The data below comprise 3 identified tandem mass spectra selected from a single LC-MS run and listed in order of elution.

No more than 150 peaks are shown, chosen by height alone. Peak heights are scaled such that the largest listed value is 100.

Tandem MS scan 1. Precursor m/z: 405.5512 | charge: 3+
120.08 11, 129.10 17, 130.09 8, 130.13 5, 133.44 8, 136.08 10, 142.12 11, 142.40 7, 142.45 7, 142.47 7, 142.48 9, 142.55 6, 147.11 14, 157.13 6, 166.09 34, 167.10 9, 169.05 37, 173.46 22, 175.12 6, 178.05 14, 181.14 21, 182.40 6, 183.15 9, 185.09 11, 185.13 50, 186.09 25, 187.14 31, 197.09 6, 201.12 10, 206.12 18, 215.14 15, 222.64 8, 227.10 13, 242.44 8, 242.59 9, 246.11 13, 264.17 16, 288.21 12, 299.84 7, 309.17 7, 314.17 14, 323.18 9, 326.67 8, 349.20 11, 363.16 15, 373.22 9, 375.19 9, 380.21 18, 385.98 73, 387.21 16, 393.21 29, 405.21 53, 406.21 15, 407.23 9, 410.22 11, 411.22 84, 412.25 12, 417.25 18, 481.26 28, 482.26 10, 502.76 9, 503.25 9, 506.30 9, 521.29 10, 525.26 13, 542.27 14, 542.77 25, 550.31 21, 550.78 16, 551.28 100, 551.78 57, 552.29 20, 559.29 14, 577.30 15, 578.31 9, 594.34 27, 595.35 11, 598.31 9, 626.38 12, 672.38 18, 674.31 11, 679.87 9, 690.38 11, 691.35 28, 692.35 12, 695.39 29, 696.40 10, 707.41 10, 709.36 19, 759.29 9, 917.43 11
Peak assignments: y1 +R[Label:13C(6)15N(4)] 185.13 | y2 +E 314.17 | y3 +P 411.22 | y3++ 206.12 | y4 +N 525.26 | y6 +PS 709.36 | y8++ +R[Label:13C(6)15N(4)]E 502.76 | y9++ +P 551.28 | b4 506.30 | b6 +PS 690.38 | y3-H2O 393.21 | y6-H2O 691.35 | y9-H2O++ 542.27 | y9-NH3++ 542.77 | b6-H2O 672.38 | a2 183.15 | internal-PR[Label:13C(6)15N(4)]EPS 577.30 | y9++ isotope 551.78 | y6-H2O isotope 692.35
Candidates, best first:
- LPR[Label:13C(6)15N(4)]EPSNPER[Label:13C(6)15N(4)], 0.99
From protein: Eukaryotic translation initiation factor 4B (EIF4B, P23588)
Position in protein: 126-135
Order not shown by the fragments: R3-E4, P5-S6

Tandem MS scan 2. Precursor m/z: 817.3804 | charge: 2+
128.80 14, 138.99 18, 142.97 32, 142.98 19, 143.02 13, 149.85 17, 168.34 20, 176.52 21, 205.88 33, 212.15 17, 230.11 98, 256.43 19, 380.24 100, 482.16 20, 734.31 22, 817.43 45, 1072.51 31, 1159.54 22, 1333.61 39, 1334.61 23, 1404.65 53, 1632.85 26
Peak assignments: y2 +GK[Label:13C(6)15N(2)] 212.15 | y4 +PA 380.24 | y10 1072.51 | y11 +S 1159.54 | y13 +SS 1333.61 | y14 +A 1404.65 | b2 +TQ 230.11 | y13 isotope 1334.61
Candidates, best first:
- TQASSSFQDSSQPAGK[Label:13C(6)15N(2)], 0.90
From protein: 28S rRNA (cytosine(4447)-C(5))-methyltransferase (NOP2, P46087)
Position in protein: 670-685
Order not shown by the fragments: T1-Q2, F7-Q12, P13-A14, G15-K16

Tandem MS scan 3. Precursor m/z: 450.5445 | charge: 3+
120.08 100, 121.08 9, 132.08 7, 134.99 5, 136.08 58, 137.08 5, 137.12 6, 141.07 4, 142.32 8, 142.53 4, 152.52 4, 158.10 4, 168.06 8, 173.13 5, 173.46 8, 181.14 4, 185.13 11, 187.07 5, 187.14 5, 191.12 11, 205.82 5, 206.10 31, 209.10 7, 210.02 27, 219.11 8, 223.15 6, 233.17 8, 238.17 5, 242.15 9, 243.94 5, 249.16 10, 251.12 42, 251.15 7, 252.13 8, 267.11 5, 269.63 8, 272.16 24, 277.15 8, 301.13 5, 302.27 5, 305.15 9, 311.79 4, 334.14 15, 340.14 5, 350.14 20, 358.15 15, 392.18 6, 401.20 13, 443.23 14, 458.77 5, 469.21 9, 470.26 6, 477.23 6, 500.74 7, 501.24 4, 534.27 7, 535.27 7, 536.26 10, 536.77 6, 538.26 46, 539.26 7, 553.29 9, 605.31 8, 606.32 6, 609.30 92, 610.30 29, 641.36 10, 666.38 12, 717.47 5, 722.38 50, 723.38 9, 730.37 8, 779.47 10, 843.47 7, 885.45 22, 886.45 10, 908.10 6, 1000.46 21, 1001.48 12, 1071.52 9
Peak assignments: y1 +R[Label:13C(6)15N(4)] 185.13 | y2 +S 272.16 | y3 +E 401.20 | y4 +H 538.26 | y4++ 269.63 | y5 +A 609.30 | y5++ 305.15 | y6 +L 722.38 | y7 +Y 885.45 | y7++ 443.23 | y8 +D 1000.46 | y8++ 500.74 | y9 +A 1071.52 | y9++ 536.26 | a2 251.12 | internal-AD 187.07 | internal-FA-CO 191.12 | internal-AH 209.10 | internal-FA 219.11 | internal-YL-CO 249.16 | internal-HE 267.11 | internal-YL 277.15 | internal-FAD 334.14 | internal-ADY 350.14 | imm(F) 120.08 | imm(Y) 136.08 | imm(F) isotope 121.08 | imm(Y) isotope 137.08 | a2 isotope 252.13 | y8++ isotope 501.24 | y9++ isotope 536.77 | y4 isotope 539.26 | y5 isotope 610.30 | y6 isotope 723.38 | y7 isotope 886.45
Candidates, best first:
- MFADYLAHESR[Label:13C(6)15N(4)], 0.99
From protein: Coatomer subunit epsilon (COPE, O14579)
Position in protein: 86-96
Order not shown by the fragments: M1-F2

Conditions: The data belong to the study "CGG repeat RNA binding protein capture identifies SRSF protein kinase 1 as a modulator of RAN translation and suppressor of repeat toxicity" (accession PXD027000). Sample origin: Homo sapiens. Sample details: strain: HEK293T; material: cells; extract: FLAG pull-down of PP7-tagged RNA. The protease used was trypsin. Fragmentation by HCD; spectra measured on Orbitrap Fusion.